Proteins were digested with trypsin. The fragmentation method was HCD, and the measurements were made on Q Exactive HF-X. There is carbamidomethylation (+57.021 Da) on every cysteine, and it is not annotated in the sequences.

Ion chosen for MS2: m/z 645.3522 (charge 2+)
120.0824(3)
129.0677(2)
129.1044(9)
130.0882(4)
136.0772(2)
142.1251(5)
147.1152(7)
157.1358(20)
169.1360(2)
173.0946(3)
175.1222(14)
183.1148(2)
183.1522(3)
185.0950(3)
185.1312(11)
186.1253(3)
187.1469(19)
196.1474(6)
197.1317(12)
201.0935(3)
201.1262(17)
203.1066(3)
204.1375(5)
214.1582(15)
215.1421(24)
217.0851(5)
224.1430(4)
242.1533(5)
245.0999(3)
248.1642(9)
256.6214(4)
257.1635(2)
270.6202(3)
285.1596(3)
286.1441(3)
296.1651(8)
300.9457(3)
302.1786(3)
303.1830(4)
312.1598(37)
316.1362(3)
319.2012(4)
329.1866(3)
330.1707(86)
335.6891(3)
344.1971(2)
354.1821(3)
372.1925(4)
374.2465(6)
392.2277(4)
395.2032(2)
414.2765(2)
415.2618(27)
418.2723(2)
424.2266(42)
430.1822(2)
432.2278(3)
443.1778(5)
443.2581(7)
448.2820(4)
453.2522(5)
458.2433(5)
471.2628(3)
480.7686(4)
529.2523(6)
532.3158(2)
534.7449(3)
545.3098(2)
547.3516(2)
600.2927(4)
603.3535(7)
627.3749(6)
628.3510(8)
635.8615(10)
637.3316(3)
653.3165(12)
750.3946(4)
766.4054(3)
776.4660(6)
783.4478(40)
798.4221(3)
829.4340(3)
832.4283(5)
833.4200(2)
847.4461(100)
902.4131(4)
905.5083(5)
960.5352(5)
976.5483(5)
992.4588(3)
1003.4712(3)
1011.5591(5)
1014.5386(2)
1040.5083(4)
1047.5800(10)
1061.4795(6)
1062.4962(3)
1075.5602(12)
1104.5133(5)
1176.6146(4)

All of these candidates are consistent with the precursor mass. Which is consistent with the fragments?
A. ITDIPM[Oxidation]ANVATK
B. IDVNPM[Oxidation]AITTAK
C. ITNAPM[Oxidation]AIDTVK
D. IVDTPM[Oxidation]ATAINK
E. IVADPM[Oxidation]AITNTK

A, i.e. ITDIPM[Oxidation]ANVATK. Compare the matched b and y ions: 17 for A, 3 for B, 5 for C, 3 for D and 3 for E.

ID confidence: 99%
Ion assignments: 147.1152 is y1; 248.1642 is y2; 319.2012 is y3; 418.2723 is y4; 532.3158 is y5; 603.3535 is y6; 302.1786 is y6++; 750.3946 is y7; 847.4461 is y8; 424.2266 is y8++; 960.5352 is y9; 480.7686 is y9++; 1075.5602 is y10; 1176.6146 is y11; 215.1421 is b2; 330.1707 is b3; 443.2581 is b4; 129.1044 is y1-H2O; 130.0882 is y1-NH3; 783.4478 is y8-CH4SO; 829.4340 is y8-H2O; 392.2277 is y8-CH4SO++; 1011.5591 is y10-CH4SO; 197.1317 is b2-H2O; 312.1598 is b3-H2O; 187.1469 is a2; 415.2618 is a4; 173.0946 is internal AT; 217.0851 is internal TD; 245.0999 is internal PM[Oxidation]; 285.1596 is internal ANV; 316.1362 is internal PM[Oxidation]A; 430.1822 is internal PM[Oxidation]AN; 529.2523 is internal PM[Oxidation]ANV; 600.2927 is internal PM[Oxidation]ANVA
Apparently also in the isolation window: QIAAETQVSITK/2 at m/z 644.87, with 242.1533 is b2; 448.2820 is y4; 547.3516 is y5; 776.4660 is y7; 905.5083 is y8; 976.5483 is y9; 1047.5800 is y10